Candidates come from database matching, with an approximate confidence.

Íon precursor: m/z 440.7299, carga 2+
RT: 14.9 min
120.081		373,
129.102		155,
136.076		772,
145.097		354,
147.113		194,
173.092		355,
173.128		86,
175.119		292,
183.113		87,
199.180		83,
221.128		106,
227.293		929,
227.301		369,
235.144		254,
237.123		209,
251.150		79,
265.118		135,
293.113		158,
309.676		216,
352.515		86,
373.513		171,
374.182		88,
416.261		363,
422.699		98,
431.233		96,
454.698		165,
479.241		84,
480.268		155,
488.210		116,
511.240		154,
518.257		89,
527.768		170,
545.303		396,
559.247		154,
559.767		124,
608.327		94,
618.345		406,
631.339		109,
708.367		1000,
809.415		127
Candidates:
  ATYELQR, 99%
PTMs: none; Formula: C38H61N11O13; Matched intensity: 39%; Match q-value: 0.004; Source protein: Apolipoprotein B-100 (APOB, P04114); Organism: Homo sapiens; Specificity: one end was not made by the enzyme; Residues the ladder does not order: L5-Q6
Annotated peaks:
- 708.367: y5
- 136.076: Y immonium
- 545.303: y4
- 416.261: y3
- 173.092: b2
- 145.097: a2
- 175.119: y1
- 809.415: y6

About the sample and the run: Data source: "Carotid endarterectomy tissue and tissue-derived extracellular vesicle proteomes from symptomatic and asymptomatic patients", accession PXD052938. The sample is from Homo sapiens. Enzyme used for proteolysis: trypsin. Instrument = Orbitrap Exploris 480; fragmentation = HCD.